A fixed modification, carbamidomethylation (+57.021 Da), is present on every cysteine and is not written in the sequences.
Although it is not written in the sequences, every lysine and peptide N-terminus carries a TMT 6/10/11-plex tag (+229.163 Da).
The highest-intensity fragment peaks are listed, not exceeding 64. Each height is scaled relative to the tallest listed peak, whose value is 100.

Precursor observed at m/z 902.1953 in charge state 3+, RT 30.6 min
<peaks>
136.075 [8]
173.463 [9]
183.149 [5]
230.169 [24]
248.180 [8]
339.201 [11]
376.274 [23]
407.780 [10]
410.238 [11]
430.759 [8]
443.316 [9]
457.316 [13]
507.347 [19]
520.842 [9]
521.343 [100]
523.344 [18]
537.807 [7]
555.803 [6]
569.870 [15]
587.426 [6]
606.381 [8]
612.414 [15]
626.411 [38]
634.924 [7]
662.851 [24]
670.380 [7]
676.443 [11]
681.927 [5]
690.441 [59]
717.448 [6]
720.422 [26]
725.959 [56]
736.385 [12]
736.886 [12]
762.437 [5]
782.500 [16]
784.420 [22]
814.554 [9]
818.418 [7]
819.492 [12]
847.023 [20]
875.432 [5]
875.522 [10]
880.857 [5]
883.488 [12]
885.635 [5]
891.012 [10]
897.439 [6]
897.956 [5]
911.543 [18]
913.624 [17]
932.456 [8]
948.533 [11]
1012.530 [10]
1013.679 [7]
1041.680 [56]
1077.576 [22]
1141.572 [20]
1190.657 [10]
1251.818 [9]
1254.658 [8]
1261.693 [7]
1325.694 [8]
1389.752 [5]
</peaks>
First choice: KLNVQPIQAIEEVNM(ox)FK
Conf.: almost certain
Close rivals: n/a
Modifications: oxidation on M15
Chemical formula: C114[13C]12H209N26[15N]3O33S
Calculated monoisotopic mass: 2703.5602 Da
Intensity explained: 76%
Bond coverage: 15 of 16
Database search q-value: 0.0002
Source protein: Nascent polypeptide-associated complex subunit beta (CTHT_0014390, G0S1Q0)
Residues: 85-101
Organism: Chaetomium thermophilum
Measured neutral mass: 2703.564 Da
Fragment assignments:
<peaks>
136.075 [8] unknown
173.463 [9] unknown
183.149 [5] unknown
230.169 [24] intact tag
248.180 [8] unknown
339.201 [11] int. QPI
376.274 [23] y1
407.780 [10] b3^2+
410.238 [11] int. PIQA
430.759 [8] unknown
443.316 [9] unknown
457.316 [13] b4^2+
507.347 [19] unknown
520.842 [9] unknown
521.343 [100] b5^2+
523.344 [18] y2
537.807 [7] unknown
555.803 [6] unknown
569.870 [15] b6^2+
587.426 [6] b1
606.381 [8] y3-CH4SO
612.414 [15] unknown
626.411 [38] b7^2+
634.924 [7] unknown
662.851 [24] unknown
670.380 [7] y3
676.443 [11] unknown
681.927 [5] b8-NH3^2+
690.441 [59] b8^2+
717.448 [6] b9-NH3^2+
720.422 [26] y4-CH4SO
725.959 [56] b9^2+
736.385 [12] unknown
736.886 [12] unknown
762.437 [5] unknown
782.500 [16] b10^2+
784.420 [22] y4
814.554 [9] b3
818.418 [7] unknown
819.492 [12] y5-CH4SO
847.023 [20] b11^2+
875.432 [5] unknown
875.522 [10] unknown
880.857 [5] p-CH4SO^3+
883.488 [12] y5
885.635 [5] unknown
891.012 [10] unknown
897.439 [6] unknown
897.956 [5] unknown
911.543 [18] b12^2+
913.624 [17] b4
932.456 [8] unknown
948.533 [11] y6-CH4SO
1012.530 [10] y6
1013.679 [7] a5
1041.680 [56] b5
1077.576 [22] y7-CH4SO
1141.572 [20] y7
1190.657 [10] y8-CH4SO
1251.818 [9] b7
1254.658 [8] y8
1261.693 [7] y9-CH4SO
1325.694 [8] y9
1389.752 [5] y10-CH4SO
</peaks>

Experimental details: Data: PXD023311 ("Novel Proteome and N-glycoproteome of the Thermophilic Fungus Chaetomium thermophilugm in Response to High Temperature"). Taxon: Thermochaetoides thermophila. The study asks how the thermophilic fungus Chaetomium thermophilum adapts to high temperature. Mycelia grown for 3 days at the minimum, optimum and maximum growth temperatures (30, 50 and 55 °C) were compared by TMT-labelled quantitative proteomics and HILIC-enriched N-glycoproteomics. The sample: strain: CGMCC 3.17990; material: mycelium; medium: CCM medium; time: 3 days growth; temperature: 30, 50 and 55 °C mixed in one TMT set; fraction: 14. The proteins were cleaved with trypsin. The spectra come from Q Exactive Plus, and fragmentation was by HCD.